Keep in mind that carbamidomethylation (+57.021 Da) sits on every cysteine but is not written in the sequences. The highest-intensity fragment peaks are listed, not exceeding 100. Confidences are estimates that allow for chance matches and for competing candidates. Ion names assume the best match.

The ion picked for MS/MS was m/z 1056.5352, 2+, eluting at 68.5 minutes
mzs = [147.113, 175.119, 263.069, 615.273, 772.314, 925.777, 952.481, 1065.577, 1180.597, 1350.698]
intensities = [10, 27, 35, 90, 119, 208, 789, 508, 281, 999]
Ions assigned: 175.119 = y1, 952.481 = y8, 1065.577 = y9, 1180.597 = y10, 1350.698 = y12
Sequences that fit:
- LSSGSGSSVAVDLPYFSSPVR	highly likely
Mods: none
Elemental formula: C93H146N24O32
Monoisotopic mass: 2111.0535 Da
Backbone bonds with an ion: 5 of 20
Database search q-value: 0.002
Protein: Malate dehydrogenase (CHLRE_10g423250v5, A8ICG9)
Position in protein: 284-304
Protein's organism: Chlamydomonas reinhardtii
Order not shown by the fragments: L1-V9, A10-V11, P14-V20

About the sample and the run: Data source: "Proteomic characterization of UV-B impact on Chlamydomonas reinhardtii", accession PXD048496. Source species: Chlamydomonas reinhardtii. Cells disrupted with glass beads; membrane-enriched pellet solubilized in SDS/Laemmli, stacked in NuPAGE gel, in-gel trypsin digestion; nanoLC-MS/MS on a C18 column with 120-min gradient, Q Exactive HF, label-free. Recorded for this sample: material: cells, membrane-enriched pellet; treatment: control (UV-B blocked); time: 16 h; medium: High Salt Medium. Cleavage enzyme: trypsin. The instrument used was Q Exactive HF.